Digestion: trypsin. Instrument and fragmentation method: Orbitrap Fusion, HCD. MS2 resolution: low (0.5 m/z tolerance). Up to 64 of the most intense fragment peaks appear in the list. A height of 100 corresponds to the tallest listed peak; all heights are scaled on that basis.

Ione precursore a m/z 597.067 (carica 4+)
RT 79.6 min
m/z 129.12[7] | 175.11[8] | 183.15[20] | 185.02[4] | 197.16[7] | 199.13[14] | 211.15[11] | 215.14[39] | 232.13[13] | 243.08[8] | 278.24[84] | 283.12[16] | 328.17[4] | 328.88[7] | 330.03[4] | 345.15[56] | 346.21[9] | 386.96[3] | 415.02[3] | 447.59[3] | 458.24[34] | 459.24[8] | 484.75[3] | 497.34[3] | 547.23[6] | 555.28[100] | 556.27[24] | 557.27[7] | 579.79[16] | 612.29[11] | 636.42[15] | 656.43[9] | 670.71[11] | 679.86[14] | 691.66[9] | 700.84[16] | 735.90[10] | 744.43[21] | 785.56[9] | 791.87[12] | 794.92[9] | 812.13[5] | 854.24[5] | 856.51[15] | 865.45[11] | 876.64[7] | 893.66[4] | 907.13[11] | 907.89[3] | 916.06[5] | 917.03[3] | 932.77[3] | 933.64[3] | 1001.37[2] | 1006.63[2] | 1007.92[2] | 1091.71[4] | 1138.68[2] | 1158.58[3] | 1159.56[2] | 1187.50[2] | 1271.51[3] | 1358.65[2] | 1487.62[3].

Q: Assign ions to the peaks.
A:
  175.11 y1
  232.13 y2
  345.15 y3
  458.24 y4
  555.28 y5
  278.24 y5++
  656.43 y6
  328.88 y6++
  785.56 y7
  243.08 b2
  199.13 b4++
  1001.37 b9
  1138.68 b10
  700.84 b12++
  865.45 b15++
  916.06 b16++
  328.17 y3-NH3
  691.66 b12-H2O++
  791.87 b14-H2O++
  856.51 b15-H2O++
  907.13 b16-H2O++
  215.14 a2
  497.34 a5
  459.24 y4 M+1
  556.27 y5 M+1

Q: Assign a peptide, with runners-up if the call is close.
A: {"ELPGKTLDFHFDISETPIIGR": "very high"}

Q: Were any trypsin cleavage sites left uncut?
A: 1 skipped, after K5.

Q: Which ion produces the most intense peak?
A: Peak at m/z 555.28, assigned y5: the last 5 residues (PIIGR), charge 1+.

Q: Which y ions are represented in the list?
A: y1, y2, y3, y4, y5, y6 and y7.